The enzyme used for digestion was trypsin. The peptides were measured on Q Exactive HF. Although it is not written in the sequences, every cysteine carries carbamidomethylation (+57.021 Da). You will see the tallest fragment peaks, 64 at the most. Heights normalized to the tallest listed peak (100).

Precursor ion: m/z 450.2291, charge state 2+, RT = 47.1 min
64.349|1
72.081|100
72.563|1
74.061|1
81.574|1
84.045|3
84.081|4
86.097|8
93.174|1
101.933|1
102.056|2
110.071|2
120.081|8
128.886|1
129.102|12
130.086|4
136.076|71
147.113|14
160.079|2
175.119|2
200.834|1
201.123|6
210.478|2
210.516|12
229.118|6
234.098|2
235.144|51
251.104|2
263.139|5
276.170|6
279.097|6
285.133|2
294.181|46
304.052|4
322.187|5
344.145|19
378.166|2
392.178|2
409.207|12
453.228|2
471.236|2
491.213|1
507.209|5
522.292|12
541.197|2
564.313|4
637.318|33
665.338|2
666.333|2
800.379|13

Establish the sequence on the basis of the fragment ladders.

Charge 2+ and m/z 450.2291 put the neutral mass of the precursor at 898.444 Da.

Take water plus a proton (19.018) as the start and read the y series from the C-terminus:
y1 147.113: +128.095 = K
y2 294.181: +147.068 = F
y3 409.207: +115.026 = D
y4 522.292: +113.085 = L/I
y5 637.318: +115.026 = D
y6 800.379: +163.061 = Y
Whole peptide (MH+) minus the last y ion: 99.07 = V

For the b series, read from the N-terminus and start from a proton (1.007):
b2 263.139: +262.132 = maybe V + Y; order not shown
b3 378.166: +115.027 = D

Sequence matched: VYDLDFK (theoretical mass 898.444 Da). These steps cannot tell L from I.

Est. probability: 99%
Fragment ions: 72.08 (Imm-V), 136.08 (Imm-Y), 235.14 (a2), 294.18 (y2), 637.32 (y5), 344.15 (int DLD), 147.11 (y1), 800.38 (y6), 522.29 (y4), 129.10 (y1-H2O), 409.21 (y3), 86.10 (Imm-L/I), 120.08 (Imm-F), 279.10 (int YD), 276.17 (y2-H2O), 201.12 (int DL-CO), 229.12 (int DL), 507.21 (int YDLD), 263.14 (b2), 84.08 (Imm-K-NH3), 130.09 (y1-NH3), 378.17 (b3), 392.18 (y3-NH3), 251.10 (int YD-CO), 491.21 (int DLDF)